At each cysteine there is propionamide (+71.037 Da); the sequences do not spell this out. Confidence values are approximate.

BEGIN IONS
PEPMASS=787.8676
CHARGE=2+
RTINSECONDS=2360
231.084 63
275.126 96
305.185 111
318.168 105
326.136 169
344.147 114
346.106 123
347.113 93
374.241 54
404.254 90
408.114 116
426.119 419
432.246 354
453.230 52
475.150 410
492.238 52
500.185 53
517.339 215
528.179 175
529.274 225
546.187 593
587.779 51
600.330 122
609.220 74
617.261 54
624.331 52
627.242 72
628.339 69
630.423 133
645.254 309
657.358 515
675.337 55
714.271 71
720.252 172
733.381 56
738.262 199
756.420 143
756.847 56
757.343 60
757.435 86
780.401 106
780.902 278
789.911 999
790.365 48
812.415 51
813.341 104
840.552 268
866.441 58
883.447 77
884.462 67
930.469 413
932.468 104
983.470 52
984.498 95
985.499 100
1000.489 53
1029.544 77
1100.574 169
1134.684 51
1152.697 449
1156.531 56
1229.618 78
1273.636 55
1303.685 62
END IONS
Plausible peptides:
* (fo)-MADEAVCVGPAPTSK | good
Calculated monoisotopic mass: 1573.7116 Da
Mass error: +5.7 ppm
Explained intensity: 37%
Bonds covered: 8 of 14
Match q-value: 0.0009
Interpreted peaks:
* 318.17 = y3-NH3+
* 346.11 = b3+
* 432.25 = y4+
* 475.15 = b4+
* 528.18 = b5-H2O+
* 546.19 = b5+
* 600.33 = y6+
* 617.26 = a6+
* 627.24 = b6-H2O+
* 645.25 = b6+
* 657.36 = y7+
* 756.42 = y8+
* 930.47 = y9+
* 1029.54 = y10+
* 1100.57 = y11+
* 1229.62 = y12+

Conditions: The origin of the sample is Homo sapiens. The sample: material: cerebral cortex; clinical group: chronic traumatic encephalopathy; extract: sarkosyl-insoluble fraction. enzyme=trypsin. Mass spectrometer used: timsTOF Pro.